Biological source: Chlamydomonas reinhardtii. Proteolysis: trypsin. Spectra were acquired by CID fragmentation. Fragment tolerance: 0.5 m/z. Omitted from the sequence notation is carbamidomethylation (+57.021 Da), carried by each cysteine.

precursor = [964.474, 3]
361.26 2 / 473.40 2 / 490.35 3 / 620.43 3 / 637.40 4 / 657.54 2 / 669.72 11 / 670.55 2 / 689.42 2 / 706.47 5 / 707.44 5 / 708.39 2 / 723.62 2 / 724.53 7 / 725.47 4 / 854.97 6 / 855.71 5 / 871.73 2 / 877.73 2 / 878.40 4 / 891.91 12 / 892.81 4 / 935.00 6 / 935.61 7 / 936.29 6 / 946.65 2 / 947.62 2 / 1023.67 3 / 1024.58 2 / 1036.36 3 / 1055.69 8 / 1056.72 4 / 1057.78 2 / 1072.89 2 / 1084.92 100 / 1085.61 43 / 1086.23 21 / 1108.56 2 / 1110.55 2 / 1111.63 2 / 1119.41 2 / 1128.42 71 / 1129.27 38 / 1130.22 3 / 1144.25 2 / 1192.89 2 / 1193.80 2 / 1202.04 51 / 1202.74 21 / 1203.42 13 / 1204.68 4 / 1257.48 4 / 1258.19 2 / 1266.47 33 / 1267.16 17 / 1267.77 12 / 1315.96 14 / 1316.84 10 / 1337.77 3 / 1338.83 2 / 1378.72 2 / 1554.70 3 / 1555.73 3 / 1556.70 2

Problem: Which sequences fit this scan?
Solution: {"FNVEFSPMASPAFEPGKPGEDAIQVAR": "99%"}

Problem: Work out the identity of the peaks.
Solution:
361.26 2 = b3 / 473.40 2 = unassigned / 490.35 3 = b4 / 620.43 3 = unassigned / 637.40 4 = b5 / 657.54 2 = unassigned / 669.72 11 = y13^2 / 670.55 2 = unassigned / 689.42 2 = unassigned / 706.47 5 = b6-H2O / 707.44 5 = unassigned / 708.39 2 = unassigned / 723.62 2 = unassigned / 724.53 7 = unassigned / 725.47 4 = unassigned / 854.97 6 = b16^2 / 855.71 5 = unassigned / 871.73 2 = unassigned / 877.73 2 = unassigned / 878.40 4 = unassigned / 891.91 12 = y17^2 / 892.81 4 = unassigned / 935.00 6 = y18^2 / 935.61 7 = unassigned / 936.29 6 = unassigned / 946.65 2 = unassigned / 947.62 2 = unassigned / 1023.67 3 = unassigned / 1024.58 2 = unassigned / 1036.36 3 = y20^2 / 1055.69 8 = y10 / 1056.72 4 = y10 M+1 / 1057.78 2 = unassigned / 1072.89 2 = unassigned / 1084.92 100 = y21^2 / 1085.61 43 = unassigned / 1086.23 21 = unassigned / 1108.56 2 = unassigned / 1110.55 2 = b10 / 1111.63 2 = b10 M+1 / 1119.41 2 = unassigned / 1128.42 71 = y22^2 / 1129.27 38 = unassigned / 1130.22 3 = unassigned / 1144.25 2 = unassigned / 1192.89 2 = unassigned / 1193.80 2 = unassigned / 1202.04 51 = y23^2 / 1202.74 21 = unassigned / 1203.42 13 = unassigned / 1204.68 4 = unassigned / 1257.48 4 = unassigned / 1258.19 2 = unassigned / 1266.47 33 = y24^2 / 1267.16 17 = unassigned / 1267.77 12 = unassigned / 1315.96 14 = y25^2 / 1316.84 10 = unassigned / 1337.77 3 = y13 / 1338.83 2 = y13 M+1 / 1378.72 2 = unassigned / 1554.70 3 = b14 / 1555.73 3 = b14 M+1 / 1556.70 2 = unassigned

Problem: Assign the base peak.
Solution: What appears at m/z 1084.92 is y21^2, namely the last 21 residues (PMASPAFEPGKPGEDAIQVAR), charge 2+.

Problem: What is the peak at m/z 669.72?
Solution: m/z 669.72 is due to y13^2, that is, the last 13 residues (PGKPGEDAIQVAR), charge 2+.

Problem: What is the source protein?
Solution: Exosome complex component RRP45 (CHLRE_03g175000v5, A0A2K3DXB8), residues 82 to 108.

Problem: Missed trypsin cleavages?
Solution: It has none.